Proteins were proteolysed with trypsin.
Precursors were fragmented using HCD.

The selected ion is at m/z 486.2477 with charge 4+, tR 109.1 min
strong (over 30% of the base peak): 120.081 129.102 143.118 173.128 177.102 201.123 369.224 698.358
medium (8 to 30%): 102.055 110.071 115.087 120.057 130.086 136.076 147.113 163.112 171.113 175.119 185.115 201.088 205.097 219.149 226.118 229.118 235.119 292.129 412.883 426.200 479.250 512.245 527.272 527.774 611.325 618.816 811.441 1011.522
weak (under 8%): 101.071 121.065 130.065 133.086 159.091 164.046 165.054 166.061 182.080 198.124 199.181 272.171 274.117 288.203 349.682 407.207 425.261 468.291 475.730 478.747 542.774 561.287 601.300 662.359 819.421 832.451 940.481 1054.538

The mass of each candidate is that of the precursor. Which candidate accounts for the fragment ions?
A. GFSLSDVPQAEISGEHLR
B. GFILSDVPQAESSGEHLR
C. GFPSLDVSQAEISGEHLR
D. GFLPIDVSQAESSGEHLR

A, that is, GFSLSDVPQAEISGEHLR.

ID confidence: 99%
Matched peaks: 101.071 (Q immonium); 102.055 (E immonium); 110.071 (H immonium); 120.081 (F immonium); 175.119 (y1); 177.102 (a2); 205.097 (b2); 274.117 (b3-H2O); 288.203 (y2); 292.129 (b3); 349.682 (y6²⁺); 412.883 (y11³⁺); 425.261 (y3); 426.200 (int(PQAE)); 561.287 (y10-H2O²⁺); 611.325 (y5); 618.816 (y11²⁺); 698.358 (y6); 811.441 (y7); 940.481 (y8); 1011.522 (y9)